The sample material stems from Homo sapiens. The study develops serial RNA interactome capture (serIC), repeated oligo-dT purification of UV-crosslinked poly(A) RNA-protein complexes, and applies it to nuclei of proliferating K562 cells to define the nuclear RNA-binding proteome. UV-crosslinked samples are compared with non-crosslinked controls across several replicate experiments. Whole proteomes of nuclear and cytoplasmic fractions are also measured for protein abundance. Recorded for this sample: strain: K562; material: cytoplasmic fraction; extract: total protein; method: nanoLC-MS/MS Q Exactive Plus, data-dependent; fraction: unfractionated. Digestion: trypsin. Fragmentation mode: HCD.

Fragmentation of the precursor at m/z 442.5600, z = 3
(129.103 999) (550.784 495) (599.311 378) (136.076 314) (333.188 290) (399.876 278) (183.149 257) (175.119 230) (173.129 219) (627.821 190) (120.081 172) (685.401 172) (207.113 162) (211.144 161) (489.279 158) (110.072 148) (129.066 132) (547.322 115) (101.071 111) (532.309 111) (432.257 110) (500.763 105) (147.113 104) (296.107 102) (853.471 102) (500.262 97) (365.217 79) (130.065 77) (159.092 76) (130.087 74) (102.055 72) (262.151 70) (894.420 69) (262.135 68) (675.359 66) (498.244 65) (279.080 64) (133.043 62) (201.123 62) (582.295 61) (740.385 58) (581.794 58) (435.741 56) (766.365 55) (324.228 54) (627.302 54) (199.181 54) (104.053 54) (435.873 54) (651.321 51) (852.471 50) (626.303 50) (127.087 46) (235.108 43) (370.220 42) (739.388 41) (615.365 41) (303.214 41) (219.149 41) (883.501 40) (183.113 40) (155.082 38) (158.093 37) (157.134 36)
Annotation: a2 at 101.071, b2 at 129.066, y1-NH3 at 158.093, imm W at 159.092, y1 at 175.119, y2 at 262.151, y3 at 333.188, y11^3 at 399.876, y4 at 432.257, y5 at 489.279, y10^2 at 550.784, y11^2 at 599.311, y12^2 at 627.821, b7 at 651.321, y6 at 675.359, b9 at 894.420
Sequences that fit:
1. AGPPRGDWGVASR - good, 90%
Chemical formula: C57H88N20O17
Calculated mass: 1324.6636 Da
Mass error: -4.1 ppm
Bond coverage: 9 of 12
From protein: Uncharacterized protein C9orf40 (C9orf40, Q8IXQ3)
Protein positions: 129-141
Neutral mass: 1324.658 Da